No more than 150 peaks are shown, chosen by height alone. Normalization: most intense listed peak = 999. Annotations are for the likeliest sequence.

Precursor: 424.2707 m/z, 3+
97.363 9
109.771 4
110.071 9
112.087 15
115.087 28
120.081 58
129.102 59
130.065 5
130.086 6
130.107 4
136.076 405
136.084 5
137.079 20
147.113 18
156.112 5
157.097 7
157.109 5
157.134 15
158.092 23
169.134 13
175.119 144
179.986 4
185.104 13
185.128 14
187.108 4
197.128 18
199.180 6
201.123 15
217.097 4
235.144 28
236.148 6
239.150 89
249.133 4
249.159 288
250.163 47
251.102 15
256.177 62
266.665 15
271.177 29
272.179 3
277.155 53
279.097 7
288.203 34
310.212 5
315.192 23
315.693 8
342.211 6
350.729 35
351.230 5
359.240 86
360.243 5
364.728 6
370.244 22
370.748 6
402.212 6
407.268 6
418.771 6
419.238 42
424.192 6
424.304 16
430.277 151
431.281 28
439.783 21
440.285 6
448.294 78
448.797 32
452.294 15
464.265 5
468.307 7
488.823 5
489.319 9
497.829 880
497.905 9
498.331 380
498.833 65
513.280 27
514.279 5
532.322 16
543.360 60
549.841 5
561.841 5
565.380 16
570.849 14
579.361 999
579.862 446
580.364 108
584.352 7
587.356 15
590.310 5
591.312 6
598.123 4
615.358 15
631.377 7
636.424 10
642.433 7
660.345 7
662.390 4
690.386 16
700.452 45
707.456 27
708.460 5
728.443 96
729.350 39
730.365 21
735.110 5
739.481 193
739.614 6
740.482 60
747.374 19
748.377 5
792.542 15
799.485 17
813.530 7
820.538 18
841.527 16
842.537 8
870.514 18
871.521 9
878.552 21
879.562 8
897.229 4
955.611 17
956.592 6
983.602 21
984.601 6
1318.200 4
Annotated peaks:
* 175.119 = y1
* 288.203 = y2
* 359.240 = y3
* 430.277 = y4
* 543.360 = y5
* 642.433 = y6
* 739.481 = y7
* 370.244 = y7(2+)
* 448.294 = y8(2+)
* 497.829 = y9(2+)
* 579.361 = y10(2+)
* 277.155 = b2
* 532.322 = b4
* 266.665 = b4(2+)
* 315.192 = b5(2+)
* 728.443 = b6
* 364.728 = b6(2+)
* 841.527 = b7
* 983.602 = b9
* 157.109 = y1-18
* 158.092 = y1-17
* 271.177 = y2-17
* 342.211 = y3-17
* 878.552 = y8-17
* 439.783 = y8-17(2+)
* 489.319 = y9-17(2+)
* 570.849 = y10-17(2+)
* 249.159 = a2
* 700.452 = a6
* 813.530 = a7
* 955.611 = a9
* 157.134 = internal LA-28
* 169.134 = internal PV-28
* 185.128 = internal LA
* 197.128 = internal PV
* 256.177 = internal VR
* 310.212 = internal PVL
* 419.238 = internal YVR
* 452.294 = internal VRPV
* 112.087 = imm(R-17)
* 136.076 = imm(Y)
* 137.079 = imm(Y) iso1
* 250.163 = a2 iso1
* 272.179 = y2-17 iso1
* 315.693 = b5(2+) iso1
* 360.243 = y3 iso1
* 370.748 = y7(2+) iso1
* 431.281 = y4 iso1
* 440.285 = y8-17(2+) iso1
* 448.797 = y8(2+) iso1
* 498.331 = y9(2+) iso1
* 498.833 = y9(2+) iso2
* 579.862 = y10(2+) iso1
* 580.364 = y10(2+) iso2
* 740.482 = y7 iso1
* 842.537 = b7 iso1
* 879.562 = y8-17 iso1
* 984.601 = b9 iso1
Putative peptide: LYVRPVLAAIR 99%
Formula: C60H103N17O13 | Calculated mass: 1269.7921 Da | Intensity explained: 85% | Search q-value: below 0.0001 | Protein: Phosphoribosylformylglycinamidine cyclo-ligase (purM, A1B8Z8) | Neutral mass: 1269.790 Da | Stretches of unproven order: none

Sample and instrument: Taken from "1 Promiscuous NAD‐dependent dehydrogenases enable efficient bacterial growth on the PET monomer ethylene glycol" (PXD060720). Biological source: Paracoccus denitrificans SD1. The peptides come from proteins digested with trypsin. The peptide ions were fragmented by HCD; the mass spectrometer was Orbitrap Exploris 480.